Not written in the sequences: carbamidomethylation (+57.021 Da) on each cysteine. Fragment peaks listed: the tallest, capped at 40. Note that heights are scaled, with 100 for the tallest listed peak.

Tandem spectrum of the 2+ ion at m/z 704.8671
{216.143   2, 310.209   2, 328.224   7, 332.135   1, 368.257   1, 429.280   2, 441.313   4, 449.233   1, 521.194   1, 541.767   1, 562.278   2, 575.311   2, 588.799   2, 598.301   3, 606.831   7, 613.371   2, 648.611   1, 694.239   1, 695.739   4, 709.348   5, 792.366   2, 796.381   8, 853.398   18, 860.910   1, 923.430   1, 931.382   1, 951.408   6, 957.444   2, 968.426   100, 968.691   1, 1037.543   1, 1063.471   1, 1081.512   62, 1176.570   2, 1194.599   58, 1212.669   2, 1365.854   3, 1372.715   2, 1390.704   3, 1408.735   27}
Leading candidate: TILLN[Deamidated]GSFNWSR
Certainty: very high, 99%
Mods: deamidation on N5 | Chemical formula: C64H97N17O19 | Calculated mass: 1407.7147 Da | Matched intensity: 84% | Backbone bonds with an ion: 7 of 11 | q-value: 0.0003 | Observed mass: 1407.720 Da | Order taken from the database: T1-I2, N9-R12
Labelled peaks:
- 328.224: b3+
- 441.313: b4+
- 562.278: y4+
- 588.799: y10-H2O++
- 709.348: y5+
- 796.381: y6+
- 853.398: y7+
- 951.408: y8-NH3+
- 968.426: y8+
- 1081.512: y9+
- 1194.599: y10+
- 1408.735: parent+

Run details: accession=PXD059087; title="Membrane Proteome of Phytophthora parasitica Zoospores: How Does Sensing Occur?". Organism of origin: Phytophthora nicotianae. Conditions of this sample: material: zoospore flagella membrane fraction; time: zoospore stage; medium: V8 liquid medium, then 2% water agar for 7 days, zoospores released in water; extract: membrane-enriched (Mem-PER), SDS-PAGE gel band in-gel tryptic digest. Digestion enzyme: trypsin. Data acquired on timsTOF Pro.